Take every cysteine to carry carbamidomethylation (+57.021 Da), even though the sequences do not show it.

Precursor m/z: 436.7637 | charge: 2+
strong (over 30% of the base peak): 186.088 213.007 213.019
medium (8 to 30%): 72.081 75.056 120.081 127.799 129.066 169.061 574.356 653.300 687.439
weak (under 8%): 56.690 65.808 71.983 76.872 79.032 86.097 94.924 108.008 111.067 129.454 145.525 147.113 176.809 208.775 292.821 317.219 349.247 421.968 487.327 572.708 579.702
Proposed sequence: GQLSVAAVK - 99%
Formula: C38H69N11O12; Precursor error: +0.1 ppm; Matched intensity: 30%; Backbone bonds with an ion: 5 of 8; Species: Cryptococcus neoformans; Precursor neutral mass: 871.513 Da; Order not fixed by the main ion series: G1-Q2, V5-A6, A7-V8
Matched peaks:
ion	m/z
immonium V	72.081
immonium L/I	86.097
y1	147.113
b2-NH3	169.061
b2	186.088
y3	317.219
y5	487.327
y6	574.356
y7	687.439

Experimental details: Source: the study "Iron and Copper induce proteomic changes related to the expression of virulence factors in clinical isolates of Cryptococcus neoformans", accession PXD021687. Organism: Cryptococcus neoformans VNI. Cells were broken by bead beating in lysis buffer and the cytoplasmic extract was cleaned on a concentrator gel. Proteins were reduced, alkylated and digested in-gel with trypsin. Label-free nanoLC-MS/MS was run on an EASY-nLC1000 with a Q Exactive HF. Experimental condition: strain: clinical isolate 2807 (VNI); material: cytoplasmic protein extract of yeast cells; medium: minimal medium. Proteins were subjected to digestion with trypsin. The experiment used Q Exactive HF as its mass spectrometer.